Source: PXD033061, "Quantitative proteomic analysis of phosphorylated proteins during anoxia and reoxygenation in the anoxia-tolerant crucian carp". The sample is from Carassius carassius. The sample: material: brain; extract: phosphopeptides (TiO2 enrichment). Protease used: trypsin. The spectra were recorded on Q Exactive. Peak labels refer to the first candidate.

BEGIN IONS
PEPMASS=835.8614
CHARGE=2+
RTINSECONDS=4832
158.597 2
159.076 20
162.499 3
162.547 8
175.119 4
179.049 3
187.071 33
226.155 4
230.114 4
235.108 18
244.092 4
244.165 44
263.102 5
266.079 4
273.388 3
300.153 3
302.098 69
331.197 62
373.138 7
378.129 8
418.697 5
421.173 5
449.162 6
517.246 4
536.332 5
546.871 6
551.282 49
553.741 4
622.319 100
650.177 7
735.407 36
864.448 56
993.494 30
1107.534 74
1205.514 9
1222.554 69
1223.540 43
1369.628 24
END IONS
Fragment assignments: y(2) 244.17, y(3) 331.20, y(5) 551.28, y(6) 622.32, y(7) 735.41, y(8) 864.45, y(9) 993.49, y(10) 1107.53, y(11) 1222.55, y(12) 1369.63, b(2) 187.07, b(3) 302.10, b(4) 449.16, y(2)-H2O 226.16, a(2) 159.08, a(4) 421.17, DF-CO internal 235.11, NE internal 244.09, DF internal 263.10, NEE internal 373.14, DFD internal 378.13
Best candidate: DADFDNEEIAGYSPK (prob. 99%)
Mods: none; Elemental formula: C72H103N17O29; Monoisotopic mass: 1669.7108 Da; Share of listed intensity explained: 86%; Bond coverage: 11 of 14; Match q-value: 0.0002; Precursor neutral mass: 1669.708 Da